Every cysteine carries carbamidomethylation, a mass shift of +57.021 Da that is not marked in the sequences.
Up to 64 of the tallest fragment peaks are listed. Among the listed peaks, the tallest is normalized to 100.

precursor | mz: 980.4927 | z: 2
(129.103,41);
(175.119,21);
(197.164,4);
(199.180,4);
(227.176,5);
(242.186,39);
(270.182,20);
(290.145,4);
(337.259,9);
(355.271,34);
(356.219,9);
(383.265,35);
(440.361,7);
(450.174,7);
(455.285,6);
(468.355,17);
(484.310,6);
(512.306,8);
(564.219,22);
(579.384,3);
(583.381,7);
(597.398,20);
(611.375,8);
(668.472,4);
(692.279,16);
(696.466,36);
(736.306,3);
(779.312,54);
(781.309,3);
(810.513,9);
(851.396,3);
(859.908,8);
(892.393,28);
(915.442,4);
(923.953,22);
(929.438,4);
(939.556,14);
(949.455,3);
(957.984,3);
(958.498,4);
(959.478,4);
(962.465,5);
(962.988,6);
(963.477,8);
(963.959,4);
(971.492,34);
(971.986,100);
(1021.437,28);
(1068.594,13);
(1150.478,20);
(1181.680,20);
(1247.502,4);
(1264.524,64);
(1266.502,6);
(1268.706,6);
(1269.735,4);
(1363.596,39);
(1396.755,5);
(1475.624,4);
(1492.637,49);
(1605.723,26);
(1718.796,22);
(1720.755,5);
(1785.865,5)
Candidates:
  IKLIEVNEELSQNCDR	almost certain
Formula: C81H138N24O30S
Theoretical neutral mass: 1958.9731 Da
Intensity explained: 82%
Bonds covered: 15 of 15
Order not shown by the fragments: none
Interpreted peaks: 175.119: y(1); 290.145: y(2); 450.174: y(3); 564.219: y(4); 692.279: y(5); 779.312: y(6); 892.393: y(7); 1021.437: y(8); 1150.478: y(9); 1264.524: y(10); 1363.596: y(11); 1492.637: y(12); 1605.723: y(13); 1718.796: y(14); 859.908: y(14)++; 923.953: y(15)++; 242.186: b(2); 355.271: b(3); 468.355: b(4); 597.398: b(5); 696.466: b(6); 810.513: b(7); 939.556: b(8); 1068.594: b(9); 1181.680: b(10); 1268.706: b(11); 1396.755: b(12); 1785.865: b(15); 1247.502: y(10)-NH3; 1475.624: y(12)-NH3; 851.396: y(14)-NH3++; 915.442: y(15)-NH3++; 337.259: b(3)-H2O; 579.384: b(5)-H2O; 440.361: a(4); 668.472: a(6); 971.492: parent-H2O++; 971.986: parent-NH3++; 199.180: internal LI-CO; 227.176: internal LI; 356.219: internal LIE; 455.285: internal LIEV; 484.310: internal KLIE

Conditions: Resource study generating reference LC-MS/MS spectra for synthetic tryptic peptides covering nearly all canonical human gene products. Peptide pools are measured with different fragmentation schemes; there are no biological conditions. Sample conditions: run type: standard. The fragmentation method was HCD. These are synthetic peptides, not a digest.